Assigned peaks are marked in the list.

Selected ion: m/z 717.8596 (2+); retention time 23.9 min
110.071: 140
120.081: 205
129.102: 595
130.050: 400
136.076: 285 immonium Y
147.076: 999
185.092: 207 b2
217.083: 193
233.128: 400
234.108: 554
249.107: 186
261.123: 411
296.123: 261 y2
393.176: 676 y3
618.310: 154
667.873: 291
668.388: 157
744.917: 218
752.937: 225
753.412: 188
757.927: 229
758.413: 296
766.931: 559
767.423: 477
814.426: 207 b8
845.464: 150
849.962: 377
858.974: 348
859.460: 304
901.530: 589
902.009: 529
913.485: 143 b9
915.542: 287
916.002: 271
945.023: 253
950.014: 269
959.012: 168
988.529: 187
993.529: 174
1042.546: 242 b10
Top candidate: SPKVSDTVVEPYN (confidence 90%)
Mods: none; Chemical formula: C63H99N15O23; Monoisotopic mass: 1433.7038 Da; Precursor mass error: +0.6 ppm; Share of listed intensity explained: 16%; Bond coverage: 5 of 12; Neutral mass: 1433.705 Da; Order not shown by the fragments: S1-P2, K3-V8, Y12-N13

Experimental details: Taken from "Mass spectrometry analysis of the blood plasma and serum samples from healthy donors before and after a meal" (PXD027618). Species sampled: Homo sapiens. Recorded for this sample: material: blood serum; clinical group: healthy; extract: endogenous peptides (below 10 kDa ultrafiltrate, C18 desalted). Which protease was used? None; the peptides were measured undigested. Acquisition was done on Q Exactive HF.